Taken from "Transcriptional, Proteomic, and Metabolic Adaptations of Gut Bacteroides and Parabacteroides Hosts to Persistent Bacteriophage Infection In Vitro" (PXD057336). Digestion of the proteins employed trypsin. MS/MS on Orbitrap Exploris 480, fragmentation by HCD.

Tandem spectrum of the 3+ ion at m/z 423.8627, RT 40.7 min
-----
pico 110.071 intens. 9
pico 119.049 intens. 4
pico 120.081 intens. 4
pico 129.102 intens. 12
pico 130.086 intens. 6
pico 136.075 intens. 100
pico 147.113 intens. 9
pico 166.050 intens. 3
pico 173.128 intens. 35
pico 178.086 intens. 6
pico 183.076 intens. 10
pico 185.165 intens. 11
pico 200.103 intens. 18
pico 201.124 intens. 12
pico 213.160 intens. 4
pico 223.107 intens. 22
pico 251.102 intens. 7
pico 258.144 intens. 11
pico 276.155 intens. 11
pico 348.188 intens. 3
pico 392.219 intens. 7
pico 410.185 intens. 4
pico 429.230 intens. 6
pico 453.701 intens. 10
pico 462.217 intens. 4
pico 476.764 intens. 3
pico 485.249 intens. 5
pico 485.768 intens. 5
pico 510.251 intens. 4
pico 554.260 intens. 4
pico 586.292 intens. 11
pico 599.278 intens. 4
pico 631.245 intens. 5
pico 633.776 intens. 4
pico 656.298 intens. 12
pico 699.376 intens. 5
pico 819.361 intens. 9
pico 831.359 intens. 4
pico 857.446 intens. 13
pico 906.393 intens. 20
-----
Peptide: YSLSYGHADEK, likely; alternatively YSISYGHADEK, long shot
I/L variants: identical fragment masses.
Peak labels under the best match:
immonium Y: 136.08
int. SL-CO: 173.13
a2: 223.11
y8: 906.39
y6: 656.30
y1-H2O: 129.10
int. SL: 201.12
y2-H2O: 258.14
y2: 276.16
y8(2+): 453.70
y1: 147.11
immonium H: 110.07
y7: 819.36
b2: 251.10
y1-NH3: 130.09
y7(2+): 410.19
y5: 599.28
y4: 462.22
Likely also present: AQVLGTITHNSK (3+), giving b2 200.10, y3 348.19, y4 485.25, y5 586.29, y6 699.38, y8 857.45